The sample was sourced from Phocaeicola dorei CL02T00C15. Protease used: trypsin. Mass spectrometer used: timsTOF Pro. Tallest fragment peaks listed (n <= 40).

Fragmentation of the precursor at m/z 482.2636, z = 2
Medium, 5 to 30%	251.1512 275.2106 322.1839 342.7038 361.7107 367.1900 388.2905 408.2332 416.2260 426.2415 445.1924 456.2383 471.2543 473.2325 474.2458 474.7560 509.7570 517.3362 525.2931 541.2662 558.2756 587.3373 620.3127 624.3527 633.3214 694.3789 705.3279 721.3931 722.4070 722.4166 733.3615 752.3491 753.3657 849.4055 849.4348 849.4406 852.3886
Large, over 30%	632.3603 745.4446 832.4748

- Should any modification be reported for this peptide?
  Nope.

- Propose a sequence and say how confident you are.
  MSLDELKK
Estimated confidence: 99%

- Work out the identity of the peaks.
  - 275.2106: y2
- 388.2905: y3
- 408.2332: y7-NH3++
- 445.1924: int. SLDE
- 517.3362: y4
- 632.3603: y5
- 745.4446: y6
- 832.4748: y7

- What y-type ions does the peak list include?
  y2, y3, y4, y5, y6 and y7.